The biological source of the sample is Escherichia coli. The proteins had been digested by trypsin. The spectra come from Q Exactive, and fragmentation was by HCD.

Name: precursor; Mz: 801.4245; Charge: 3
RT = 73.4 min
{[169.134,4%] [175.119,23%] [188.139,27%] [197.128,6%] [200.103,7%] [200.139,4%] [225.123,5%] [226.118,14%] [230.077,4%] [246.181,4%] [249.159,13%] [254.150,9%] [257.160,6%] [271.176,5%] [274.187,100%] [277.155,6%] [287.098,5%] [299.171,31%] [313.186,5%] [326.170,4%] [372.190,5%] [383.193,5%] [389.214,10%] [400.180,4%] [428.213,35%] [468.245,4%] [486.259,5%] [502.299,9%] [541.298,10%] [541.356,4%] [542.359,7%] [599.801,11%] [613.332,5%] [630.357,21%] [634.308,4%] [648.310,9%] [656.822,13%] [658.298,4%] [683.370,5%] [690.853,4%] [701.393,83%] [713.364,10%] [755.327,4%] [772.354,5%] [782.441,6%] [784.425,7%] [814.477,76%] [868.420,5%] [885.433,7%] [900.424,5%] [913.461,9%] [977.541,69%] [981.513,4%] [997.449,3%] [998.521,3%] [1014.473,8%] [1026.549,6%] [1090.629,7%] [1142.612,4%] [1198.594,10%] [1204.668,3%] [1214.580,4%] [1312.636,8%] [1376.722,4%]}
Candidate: [+57.0215]-LQELKDELGDNLYIAQLDVR
Confidence: moderate, 70%
Neutral mass: 2401.252 Da
Peak labels:
y2	274.187
y6	701.393
y7	814.477
y8	977.541
b3	428.213
b2	299.171
y1	175.119
y5	630.357
int LY-CO	249.159
b11++	656.822
b10++	599.801
b12++	713.364
b4	541.298
y3	389.214
b10	1198.594
y4	502.299
b11-NH3++	648.310
b7	913.461
b11	1312.636
int AQ	200.103
b6	784.425
y9	1090.629
int LY	277.155
y2-NH3	257.160
b8	1026.549
int IAQ	313.186
int ELKD	486.259
y3-NH3	372.190
int GDN	287.098
a2	271.176
y5-NH3	613.332
int DN	230.077
int LGDN	400.180
y12	1376.722
b17-H2O++	998.521
y10	1204.668